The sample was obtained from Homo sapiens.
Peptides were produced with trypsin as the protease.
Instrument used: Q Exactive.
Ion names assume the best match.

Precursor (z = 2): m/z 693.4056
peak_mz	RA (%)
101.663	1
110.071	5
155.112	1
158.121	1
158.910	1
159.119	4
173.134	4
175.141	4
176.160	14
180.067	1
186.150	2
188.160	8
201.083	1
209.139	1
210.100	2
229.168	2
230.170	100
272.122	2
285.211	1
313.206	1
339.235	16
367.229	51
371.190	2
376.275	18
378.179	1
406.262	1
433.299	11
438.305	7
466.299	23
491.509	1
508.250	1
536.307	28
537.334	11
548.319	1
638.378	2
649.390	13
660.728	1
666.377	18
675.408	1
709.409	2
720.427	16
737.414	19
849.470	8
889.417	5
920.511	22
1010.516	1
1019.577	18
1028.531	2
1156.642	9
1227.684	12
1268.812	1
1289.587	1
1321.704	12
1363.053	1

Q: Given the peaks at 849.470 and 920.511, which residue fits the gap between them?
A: The observed gap, 71.041, agrees with the residue mass of alanine (A), 71.037.

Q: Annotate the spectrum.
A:
mz,ion
376.275,y1+
536.307,y2+
649.390,y3+
720.427,y4+
849.470,y5+
920.511,y6+
1019.577,y7+
367.229,b1+
466.299,b2+
537.334,b3+
666.377,b4+
737.414,b5+
339.235,a1+
438.305,a2+
638.378,a4+
272.122,int(AEA)
371.190,int(VAEA)
110.071,Imm-H
230.170,intact tag

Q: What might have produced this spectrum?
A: [TMT6plex]-HVAEAIC[Carbamidomethyl]K[TMT6plex]
Match probability: 99%

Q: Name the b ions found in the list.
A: b1, b2, b3, b4 and b5.

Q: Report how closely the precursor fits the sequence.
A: The error is +4.6 ppm, given a calculated m/z of 693.4024.

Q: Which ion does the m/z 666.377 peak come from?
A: Assignment for m/z 666.377: b4+, i.e. the first 4 residues (HVAE), charge 1+.

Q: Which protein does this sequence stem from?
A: Apolipoprotein B-100 (APOB, P04114), residues 255 to 262.